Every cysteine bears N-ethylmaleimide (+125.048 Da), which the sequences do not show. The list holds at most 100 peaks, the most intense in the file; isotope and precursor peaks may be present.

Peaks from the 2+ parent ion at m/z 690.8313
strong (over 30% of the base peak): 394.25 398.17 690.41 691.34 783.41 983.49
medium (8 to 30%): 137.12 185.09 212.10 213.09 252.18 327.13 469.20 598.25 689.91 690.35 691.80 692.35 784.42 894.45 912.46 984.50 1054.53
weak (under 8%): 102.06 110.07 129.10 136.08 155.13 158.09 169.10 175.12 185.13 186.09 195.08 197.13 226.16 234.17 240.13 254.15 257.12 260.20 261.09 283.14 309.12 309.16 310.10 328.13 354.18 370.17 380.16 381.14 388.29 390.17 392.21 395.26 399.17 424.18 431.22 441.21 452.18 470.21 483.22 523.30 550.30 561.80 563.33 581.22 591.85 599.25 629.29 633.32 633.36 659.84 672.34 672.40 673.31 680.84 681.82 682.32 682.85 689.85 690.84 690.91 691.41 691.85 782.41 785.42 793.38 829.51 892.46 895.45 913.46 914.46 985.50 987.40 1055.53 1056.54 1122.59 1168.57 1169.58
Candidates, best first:
#1 DPNAAEPYEPAAK[Label:13C(6)15N(2)] [almost certain]
Elemental formula: C54[13C]6H89N13[15N]2O22 | Calculated monoisotopic mass: 1379.6449 Da | Precursor error: +2.3 ppm | Share of listed intensity explained: 59% | Cleavages seen: 10 of 12 | Protein match: Asparagine--tRNA ligase, cytoplasmic (AsnRS, Q9V434) | Residues: 58-70 | Taxon: Drosophila melanogaster | Order taken from the database: P7-Y8, P10-A11
Assignments: 783.41 [y7]; 394.25 [y4]; 983.49 [y9]; 398.17 [b4]; 912.46 [y8]; 327.13 [b3]; 784.42 [y7 13C]; 469.20 [b5]; 598.25 [b6]; 1054.53 [y10]; 984.50 [y9 13C]; 137.12 [y1-H2O]; 185.09 [a2]; 213.09 [b2]; 894.45 [y8-H2O]; 212.10 [int. PN]; 370.17 [a4]; 913.46 [y8 13C]; 155.13 [y1]; 690.84 [parent^2]; 1055.53 [y10 13C]; 1168.57 [y11]; 283.14 [int. PNA]; 395.26 [y4 13C]; 633.32 [y12^2]; 399.17 [b4 13C]; 186.09 [int. NA]; 310.10 [b3-NH3]; 682.32 [parent-NH3^2]; 470.21 [b5 13C]; 785.42 [y7 13C2]; 136.08 [immonium Y]; 452.18 [b5-NH3]; 581.22 [b6-NH3]; 309.12 [b3-H2O]; 380.16 [b4-H2O]; 381.14 [b4-NH3]; 599.25 [b6 13C]; 441.21 [a5]; 985.50 [y9 13C2]; 390.17 [int. EPY]; 895.45 [y8-H2O 13C]; 226.16 [y2]; 158.09 [int. NA-CO]; 523.30 [y5]; 629.29 [int. PYEPAA]; 354.18 [int. PNAA]; 240.13 [int. PAA]; 681.82 [parent-H2O^2]; 102.06 [immonium E]; 257.12 [int. NAA]; 392.21 [y7^2]; 328.13 [b3 13C]; 1169.58 [y11 13C]; 169.10 [int. PA]; 987.40 [b9]; 195.08 [b2-H2O]; 483.22 [int. PNAAE]; 1056.54 [y10 13C2]; 914.46 [y8 13C2]

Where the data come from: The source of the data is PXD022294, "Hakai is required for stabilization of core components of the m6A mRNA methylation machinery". Sample origin: Drosophila melanogaster. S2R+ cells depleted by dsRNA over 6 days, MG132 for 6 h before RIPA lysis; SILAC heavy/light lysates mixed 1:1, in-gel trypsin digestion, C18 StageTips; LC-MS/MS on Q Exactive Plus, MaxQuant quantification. Recorded for this sample: strain: S2R+; material: cells; silac mix: Hakai knockdown (heavy) vs lacZ control knockdown (light), forward. The proteins had been digested by trypsin. Run on Q Exactive Plus, fragmented with HCD.